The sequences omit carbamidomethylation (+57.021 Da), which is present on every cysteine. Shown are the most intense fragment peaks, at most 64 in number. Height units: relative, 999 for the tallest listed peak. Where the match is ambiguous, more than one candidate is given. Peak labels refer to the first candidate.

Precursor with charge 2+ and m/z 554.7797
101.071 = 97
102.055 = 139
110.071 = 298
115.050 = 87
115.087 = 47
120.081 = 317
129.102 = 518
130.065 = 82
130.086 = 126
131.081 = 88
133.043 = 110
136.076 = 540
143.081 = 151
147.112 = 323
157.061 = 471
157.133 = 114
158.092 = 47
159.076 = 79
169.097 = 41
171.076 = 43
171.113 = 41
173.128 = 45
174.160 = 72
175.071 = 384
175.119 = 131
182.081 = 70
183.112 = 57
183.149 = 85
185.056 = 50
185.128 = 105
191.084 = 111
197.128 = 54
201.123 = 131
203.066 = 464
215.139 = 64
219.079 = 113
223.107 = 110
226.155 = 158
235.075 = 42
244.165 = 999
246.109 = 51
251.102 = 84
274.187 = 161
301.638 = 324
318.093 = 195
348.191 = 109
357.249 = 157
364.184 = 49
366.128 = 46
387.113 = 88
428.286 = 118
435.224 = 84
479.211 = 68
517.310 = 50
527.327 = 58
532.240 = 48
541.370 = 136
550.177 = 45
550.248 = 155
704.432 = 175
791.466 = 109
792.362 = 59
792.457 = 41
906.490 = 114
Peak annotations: 129.102 y1-H2O, 130.086 y1-NH3, 136.076 immonium Y, 147.112 y1, 157.133 int(IA-CO), 175.071 a2, 185.056 b2-H2O, 185.128 int(IA), 203.066 b2, 223.107 int(SY-CO), 226.155 y2-H2O, 244.165 y2, 251.102 int(SY), 318.093 b3, 348.191 int(YIA), 357.249 y3, 364.184 int(SYI), 366.128 int(DSY), 387.113 b4-H2O, 428.286 y4, 435.224 int(SYIA), 479.211 int(DSYI), 541.370 y5, 550.177 b5-H2O, 704.432 y6, 791.466 y7, 906.490 y8
Top hit: SDDSYIALPK (secure)
Modified residues: none | Molecular formula: C49H77N11O18 | Theoretical neutral mass: 1107.5448 Da | Precursor mass error: +0.0 ppm | Explained intensity: 57% | Backbone bonds with an ion: 8 of 9 | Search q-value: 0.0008 | Precursor neutral mass: 1107.545 Da | Termini: one end was not made by the enzyme

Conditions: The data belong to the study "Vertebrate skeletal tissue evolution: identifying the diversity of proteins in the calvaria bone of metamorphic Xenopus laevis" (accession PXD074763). This one is from Xenopus laevis. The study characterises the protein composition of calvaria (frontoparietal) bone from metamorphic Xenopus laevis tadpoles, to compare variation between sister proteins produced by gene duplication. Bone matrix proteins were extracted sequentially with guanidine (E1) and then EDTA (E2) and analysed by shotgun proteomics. Digestion: trypsin. Mass spectrometer used: Q Exactive HF-X. Processing: isotope clusters collapsed and converted to charge 1; other peaks left as measured.